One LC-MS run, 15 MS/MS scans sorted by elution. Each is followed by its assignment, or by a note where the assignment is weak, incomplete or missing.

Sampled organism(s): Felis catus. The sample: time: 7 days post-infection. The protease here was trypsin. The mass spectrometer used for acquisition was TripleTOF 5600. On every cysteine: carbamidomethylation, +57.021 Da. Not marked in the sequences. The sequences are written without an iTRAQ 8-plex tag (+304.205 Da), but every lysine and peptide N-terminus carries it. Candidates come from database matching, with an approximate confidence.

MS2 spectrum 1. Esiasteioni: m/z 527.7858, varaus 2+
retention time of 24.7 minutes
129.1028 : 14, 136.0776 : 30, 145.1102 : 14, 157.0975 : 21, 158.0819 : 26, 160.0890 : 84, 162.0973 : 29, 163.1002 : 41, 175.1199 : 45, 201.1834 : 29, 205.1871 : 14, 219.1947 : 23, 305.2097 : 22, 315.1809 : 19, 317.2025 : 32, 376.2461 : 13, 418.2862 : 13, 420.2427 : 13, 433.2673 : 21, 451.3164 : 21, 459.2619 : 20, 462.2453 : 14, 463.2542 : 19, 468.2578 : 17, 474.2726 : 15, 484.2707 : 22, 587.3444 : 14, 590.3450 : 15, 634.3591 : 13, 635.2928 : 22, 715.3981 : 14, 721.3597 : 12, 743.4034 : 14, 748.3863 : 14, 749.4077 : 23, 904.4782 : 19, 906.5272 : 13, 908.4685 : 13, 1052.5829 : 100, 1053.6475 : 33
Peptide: unidentified

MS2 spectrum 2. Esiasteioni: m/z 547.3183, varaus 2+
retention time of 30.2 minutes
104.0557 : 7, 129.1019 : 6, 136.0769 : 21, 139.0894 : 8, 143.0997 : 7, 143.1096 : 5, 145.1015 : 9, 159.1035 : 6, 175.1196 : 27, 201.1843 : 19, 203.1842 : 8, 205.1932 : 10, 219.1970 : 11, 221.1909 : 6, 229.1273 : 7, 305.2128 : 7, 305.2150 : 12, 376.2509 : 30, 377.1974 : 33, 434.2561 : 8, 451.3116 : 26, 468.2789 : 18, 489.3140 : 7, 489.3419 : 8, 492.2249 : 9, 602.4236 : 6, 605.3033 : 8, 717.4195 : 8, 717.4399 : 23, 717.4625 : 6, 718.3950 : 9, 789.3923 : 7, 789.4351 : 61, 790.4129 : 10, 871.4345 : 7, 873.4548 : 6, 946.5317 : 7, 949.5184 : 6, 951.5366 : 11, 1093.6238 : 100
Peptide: ALLDMAR
Estimated confidence: 80%
Fragment ions: {"377.1974": "y3", "376.2509": "b1", "175.1196": "y1", "717.4399": "b4", "718.3950": "y6", "492.2249": "y4", "605.3033": "y5", "305.2128": "cleaved tag", "229.1273": "y2-NH3", "602.4236": "b3"}

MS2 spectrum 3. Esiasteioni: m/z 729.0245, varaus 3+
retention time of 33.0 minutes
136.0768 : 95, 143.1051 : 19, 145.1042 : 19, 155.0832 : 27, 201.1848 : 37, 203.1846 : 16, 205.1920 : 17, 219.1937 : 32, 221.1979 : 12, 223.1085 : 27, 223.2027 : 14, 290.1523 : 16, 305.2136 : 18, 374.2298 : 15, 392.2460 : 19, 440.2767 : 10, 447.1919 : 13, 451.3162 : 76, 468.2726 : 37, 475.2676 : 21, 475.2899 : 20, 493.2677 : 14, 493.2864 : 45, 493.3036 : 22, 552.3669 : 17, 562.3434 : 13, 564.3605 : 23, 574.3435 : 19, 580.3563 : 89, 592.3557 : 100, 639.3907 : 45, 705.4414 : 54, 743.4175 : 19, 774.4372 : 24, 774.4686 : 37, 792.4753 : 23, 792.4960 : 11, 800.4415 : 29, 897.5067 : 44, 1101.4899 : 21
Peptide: no peptide assigned

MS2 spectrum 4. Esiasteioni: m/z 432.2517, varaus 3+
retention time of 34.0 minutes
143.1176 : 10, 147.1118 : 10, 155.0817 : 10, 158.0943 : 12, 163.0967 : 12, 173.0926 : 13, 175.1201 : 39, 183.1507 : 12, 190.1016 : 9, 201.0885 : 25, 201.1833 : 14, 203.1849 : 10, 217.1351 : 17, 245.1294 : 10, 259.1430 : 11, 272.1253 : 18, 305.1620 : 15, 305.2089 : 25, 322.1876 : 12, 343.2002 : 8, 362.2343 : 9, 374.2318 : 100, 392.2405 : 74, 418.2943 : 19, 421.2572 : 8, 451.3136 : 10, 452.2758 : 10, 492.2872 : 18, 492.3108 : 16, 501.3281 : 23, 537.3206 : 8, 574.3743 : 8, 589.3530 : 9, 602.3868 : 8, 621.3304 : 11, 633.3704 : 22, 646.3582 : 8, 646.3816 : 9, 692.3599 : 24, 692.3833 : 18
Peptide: unidentified

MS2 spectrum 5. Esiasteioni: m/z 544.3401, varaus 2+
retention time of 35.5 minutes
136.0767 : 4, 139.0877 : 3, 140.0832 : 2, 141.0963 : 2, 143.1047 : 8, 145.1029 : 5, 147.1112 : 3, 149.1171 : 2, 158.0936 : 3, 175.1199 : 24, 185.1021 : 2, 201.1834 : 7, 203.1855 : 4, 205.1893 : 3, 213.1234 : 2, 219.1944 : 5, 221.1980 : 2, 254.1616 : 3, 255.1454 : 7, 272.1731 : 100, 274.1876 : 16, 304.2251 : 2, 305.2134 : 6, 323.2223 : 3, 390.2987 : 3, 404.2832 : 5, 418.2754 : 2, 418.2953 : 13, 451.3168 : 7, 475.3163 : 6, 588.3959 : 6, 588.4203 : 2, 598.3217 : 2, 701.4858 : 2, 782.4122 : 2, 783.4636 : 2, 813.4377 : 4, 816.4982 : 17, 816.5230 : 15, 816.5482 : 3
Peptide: IGLLDPR
Estimated confidence: 80%
Fragment ions: {"272.1731": "y2", "175.1199": "y1", "816.5230": "b5", "418.2953": "b1", "255.1454": "y2-NH3", "588.3959": "b3", "305.2134": "cleaved tag", "475.3163": "b2", "390.2987": "a1", "158.0936": "y1-NH3", "254.1616": "y2-H2O", "701.4858": "b4"}

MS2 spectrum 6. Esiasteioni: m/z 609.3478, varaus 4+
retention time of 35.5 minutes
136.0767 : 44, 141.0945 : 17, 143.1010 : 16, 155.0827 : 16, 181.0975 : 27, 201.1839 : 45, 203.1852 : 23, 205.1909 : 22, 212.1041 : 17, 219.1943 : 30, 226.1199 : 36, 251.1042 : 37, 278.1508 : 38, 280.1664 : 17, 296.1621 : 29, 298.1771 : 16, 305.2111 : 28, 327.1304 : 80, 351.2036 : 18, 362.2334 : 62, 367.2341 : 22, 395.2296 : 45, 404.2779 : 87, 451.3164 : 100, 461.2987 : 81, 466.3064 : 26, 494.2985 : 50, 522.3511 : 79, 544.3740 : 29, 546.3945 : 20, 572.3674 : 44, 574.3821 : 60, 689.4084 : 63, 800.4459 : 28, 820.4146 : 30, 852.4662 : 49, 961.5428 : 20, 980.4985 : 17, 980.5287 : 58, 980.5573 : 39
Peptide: no confident match

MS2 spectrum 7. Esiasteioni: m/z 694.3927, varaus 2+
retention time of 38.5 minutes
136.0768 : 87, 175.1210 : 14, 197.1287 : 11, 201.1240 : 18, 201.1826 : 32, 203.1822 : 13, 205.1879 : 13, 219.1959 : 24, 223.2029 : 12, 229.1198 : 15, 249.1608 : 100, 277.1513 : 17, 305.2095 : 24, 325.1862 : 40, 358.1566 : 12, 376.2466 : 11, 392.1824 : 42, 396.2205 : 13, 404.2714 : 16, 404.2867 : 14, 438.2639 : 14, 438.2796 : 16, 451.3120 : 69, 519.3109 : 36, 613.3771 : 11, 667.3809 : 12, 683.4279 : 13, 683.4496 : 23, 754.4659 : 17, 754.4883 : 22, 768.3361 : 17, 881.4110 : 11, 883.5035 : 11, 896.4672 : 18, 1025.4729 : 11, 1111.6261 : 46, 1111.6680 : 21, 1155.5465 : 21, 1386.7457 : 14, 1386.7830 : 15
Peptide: unassigned

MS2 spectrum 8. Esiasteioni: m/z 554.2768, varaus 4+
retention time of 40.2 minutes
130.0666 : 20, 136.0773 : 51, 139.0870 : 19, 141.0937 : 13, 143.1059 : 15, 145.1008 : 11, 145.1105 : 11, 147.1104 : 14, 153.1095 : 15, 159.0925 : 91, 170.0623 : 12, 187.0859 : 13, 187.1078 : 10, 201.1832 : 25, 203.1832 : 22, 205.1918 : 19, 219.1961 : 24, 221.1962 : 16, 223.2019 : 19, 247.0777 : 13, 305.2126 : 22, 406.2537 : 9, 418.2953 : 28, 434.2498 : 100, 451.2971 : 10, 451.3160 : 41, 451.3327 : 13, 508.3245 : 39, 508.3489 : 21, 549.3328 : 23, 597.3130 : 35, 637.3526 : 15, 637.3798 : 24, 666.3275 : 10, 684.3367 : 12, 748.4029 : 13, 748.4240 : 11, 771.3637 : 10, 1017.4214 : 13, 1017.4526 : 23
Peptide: EYSSMDVFWQEGK
Estimated confidence: 99%
PTMs: only the fixed ones; Source protein: sphinganine-1-phosphate aldolase (SGPL1, A0ABI7XME8)
Fragment ions: {"434.2498": "b1", "159.0925": "imm W", "136.0773": "imm Y", "451.3160": "y1", "597.3130": "b2", "637.3798": "y3", "1017.4526": "b6", "305.2126": "cleaved tag", "508.3489": "y2", "748.4240": "y4-NH3", "666.3275": "b3-H2O", "406.2537": "a1"}

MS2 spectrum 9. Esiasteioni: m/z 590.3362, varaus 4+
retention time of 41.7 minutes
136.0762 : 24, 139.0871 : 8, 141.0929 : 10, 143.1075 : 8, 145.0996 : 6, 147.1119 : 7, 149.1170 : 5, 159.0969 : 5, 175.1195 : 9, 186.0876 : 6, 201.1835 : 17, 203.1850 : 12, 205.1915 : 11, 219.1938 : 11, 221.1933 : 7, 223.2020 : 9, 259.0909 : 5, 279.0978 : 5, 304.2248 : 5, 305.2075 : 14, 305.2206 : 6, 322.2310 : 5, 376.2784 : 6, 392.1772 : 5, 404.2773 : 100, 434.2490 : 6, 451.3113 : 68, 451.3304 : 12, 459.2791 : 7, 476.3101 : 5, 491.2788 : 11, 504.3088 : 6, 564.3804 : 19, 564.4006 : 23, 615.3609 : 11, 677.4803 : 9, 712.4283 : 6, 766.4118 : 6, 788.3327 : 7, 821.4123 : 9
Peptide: VPSSTTEGQLYDVLIK
Estimated confidence: 90%
PTMs: only the fixed ones; Source protein: P-type domain-containing protein (MGAM, A0ABI7Z024)
Fragment ions: {"404.2773": "b1", "451.3113": "y1", "136.0762": "imm Y", "564.4006": "y2", "677.4803": "y3", "186.0876": "internal-GQ", "279.0978": "internal-YD"}

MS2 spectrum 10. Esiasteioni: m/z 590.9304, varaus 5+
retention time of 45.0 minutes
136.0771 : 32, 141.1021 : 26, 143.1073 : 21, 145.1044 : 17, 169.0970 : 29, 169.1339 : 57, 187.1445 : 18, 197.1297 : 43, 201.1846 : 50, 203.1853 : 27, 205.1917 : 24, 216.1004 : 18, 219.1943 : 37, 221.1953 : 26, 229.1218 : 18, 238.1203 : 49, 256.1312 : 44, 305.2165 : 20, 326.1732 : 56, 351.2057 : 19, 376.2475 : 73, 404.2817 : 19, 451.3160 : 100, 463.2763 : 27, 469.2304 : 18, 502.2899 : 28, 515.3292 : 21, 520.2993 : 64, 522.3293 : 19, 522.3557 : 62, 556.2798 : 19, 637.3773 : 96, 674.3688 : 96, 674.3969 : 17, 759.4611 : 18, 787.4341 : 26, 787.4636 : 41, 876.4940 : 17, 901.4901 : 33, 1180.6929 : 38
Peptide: ASGPGLNTTGVPASLPVEFTIDAK
Estimated confidence: 90%
PTMs: only the fixed ones; Source protein: Calponin-homology (CH) domain-containing protein (FLNA, A0ABI7VSR4)
Fragment ions: {"451.3160": "y1", "674.3688": "b5", "637.3773": "y3", "376.2475": "b1", "520.2993": "b3", "522.3557": "y2", "787.4636": "b6", "901.4901": "b7", "169.0970": "internal-PA", "502.2899": "b3-H2O", "463.2763": "b2", "141.1021": "internal-PA-CO", "759.4611": "a6"}

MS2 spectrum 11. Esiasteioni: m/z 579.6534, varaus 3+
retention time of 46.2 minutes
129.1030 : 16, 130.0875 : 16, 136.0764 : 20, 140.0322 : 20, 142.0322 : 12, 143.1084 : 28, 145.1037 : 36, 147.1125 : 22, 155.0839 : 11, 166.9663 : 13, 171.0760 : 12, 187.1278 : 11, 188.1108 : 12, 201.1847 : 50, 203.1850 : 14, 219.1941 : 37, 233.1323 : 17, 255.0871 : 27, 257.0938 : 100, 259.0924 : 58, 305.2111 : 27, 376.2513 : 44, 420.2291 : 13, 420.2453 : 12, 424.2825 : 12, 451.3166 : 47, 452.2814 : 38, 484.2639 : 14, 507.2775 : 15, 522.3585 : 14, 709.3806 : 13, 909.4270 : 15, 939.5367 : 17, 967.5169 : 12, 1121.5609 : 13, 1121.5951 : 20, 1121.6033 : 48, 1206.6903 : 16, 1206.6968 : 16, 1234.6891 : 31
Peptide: unassigned

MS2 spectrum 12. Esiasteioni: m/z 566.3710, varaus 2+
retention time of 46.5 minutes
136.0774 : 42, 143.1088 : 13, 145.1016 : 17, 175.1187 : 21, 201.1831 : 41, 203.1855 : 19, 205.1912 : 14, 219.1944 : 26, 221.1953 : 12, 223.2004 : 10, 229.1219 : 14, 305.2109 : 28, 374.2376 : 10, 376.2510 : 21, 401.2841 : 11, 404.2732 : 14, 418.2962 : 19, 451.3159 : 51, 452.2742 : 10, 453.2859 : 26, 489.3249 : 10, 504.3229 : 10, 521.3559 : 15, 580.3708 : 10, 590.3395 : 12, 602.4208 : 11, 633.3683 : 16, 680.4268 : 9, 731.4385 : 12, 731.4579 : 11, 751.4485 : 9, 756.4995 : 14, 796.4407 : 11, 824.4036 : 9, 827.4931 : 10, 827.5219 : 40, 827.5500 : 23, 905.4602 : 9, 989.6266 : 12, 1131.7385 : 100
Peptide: ALLELLR
Estimated confidence: 30%
Fragment ions: {"1131.7385": "precursor", "305.2109": "cleaved tag", "175.1187": "y1", "376.2510": "b1", "756.4995": "y6", "731.4579": "b4", "602.4208": "b3", "401.2841": "y3", "489.3249": "b2"}

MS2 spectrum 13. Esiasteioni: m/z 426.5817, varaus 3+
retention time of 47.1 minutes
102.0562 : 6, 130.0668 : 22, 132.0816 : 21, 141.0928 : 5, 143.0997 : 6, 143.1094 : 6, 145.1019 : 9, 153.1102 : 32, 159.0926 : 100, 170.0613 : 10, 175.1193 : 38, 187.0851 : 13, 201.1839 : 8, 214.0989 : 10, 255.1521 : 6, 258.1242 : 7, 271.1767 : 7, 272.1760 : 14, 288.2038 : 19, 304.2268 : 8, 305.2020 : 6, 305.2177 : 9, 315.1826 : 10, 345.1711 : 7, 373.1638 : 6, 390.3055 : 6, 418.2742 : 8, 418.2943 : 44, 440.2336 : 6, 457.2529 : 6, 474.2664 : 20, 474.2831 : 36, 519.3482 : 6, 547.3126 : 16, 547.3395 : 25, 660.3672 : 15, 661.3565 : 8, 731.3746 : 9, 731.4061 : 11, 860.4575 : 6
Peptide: LEAWWLR
Estimated confidence: 95%
PTMs: only the fixed ones; Source protein: protein disulfide-isomerase (CRELD2, A0ABI7YK38)
Fragment ions: {"159.0926": "imm W", "418.2943": "b1", "175.1193": "y1", "474.2831": "y3", "547.3395": "b2", "288.2038": "y2", "660.3672": "y4", "731.4061": "y5", "345.1711": "internal-WW-CO", "271.1767": "y2-NH3", "258.1242": "internal-AW", "519.3482": "a2", "102.0562": "imm E", "390.3055": "a1", "860.4575": "y6", "373.1638": "internal-WW", "457.2529": "y3-NH3"}

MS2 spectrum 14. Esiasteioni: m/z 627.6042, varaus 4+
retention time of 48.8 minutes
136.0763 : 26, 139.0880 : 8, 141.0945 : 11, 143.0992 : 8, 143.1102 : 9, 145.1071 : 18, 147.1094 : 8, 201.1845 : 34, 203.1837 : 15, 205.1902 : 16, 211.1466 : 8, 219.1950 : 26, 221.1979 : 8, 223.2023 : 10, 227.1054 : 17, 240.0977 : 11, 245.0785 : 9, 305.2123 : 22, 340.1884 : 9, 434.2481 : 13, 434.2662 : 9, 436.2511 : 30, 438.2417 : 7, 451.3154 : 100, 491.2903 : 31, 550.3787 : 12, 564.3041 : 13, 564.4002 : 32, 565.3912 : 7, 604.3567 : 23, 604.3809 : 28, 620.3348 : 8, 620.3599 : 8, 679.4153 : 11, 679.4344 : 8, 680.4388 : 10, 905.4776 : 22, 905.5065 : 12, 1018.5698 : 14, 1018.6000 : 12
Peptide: WLPLEANPEVTNQFLK
Estimated confidence: 65%
Fragment ions: {"451.3154": "y1", "564.4002": "y2", "491.2903": "b1", "604.3809": "b2", "305.2123": "cleaved tag", "340.1884": "internal-PLE"}

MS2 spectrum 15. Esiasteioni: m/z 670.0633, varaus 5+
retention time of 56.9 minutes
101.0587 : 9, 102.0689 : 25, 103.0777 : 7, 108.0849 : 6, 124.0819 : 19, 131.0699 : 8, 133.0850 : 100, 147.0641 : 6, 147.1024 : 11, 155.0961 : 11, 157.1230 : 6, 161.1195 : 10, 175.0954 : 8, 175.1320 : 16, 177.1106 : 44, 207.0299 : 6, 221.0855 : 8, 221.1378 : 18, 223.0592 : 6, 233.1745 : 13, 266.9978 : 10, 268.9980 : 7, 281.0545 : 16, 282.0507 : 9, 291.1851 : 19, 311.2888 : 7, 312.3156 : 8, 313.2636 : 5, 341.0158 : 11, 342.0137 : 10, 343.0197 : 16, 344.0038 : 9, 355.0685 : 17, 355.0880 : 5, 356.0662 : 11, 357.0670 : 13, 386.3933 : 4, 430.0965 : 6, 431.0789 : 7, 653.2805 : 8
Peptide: none found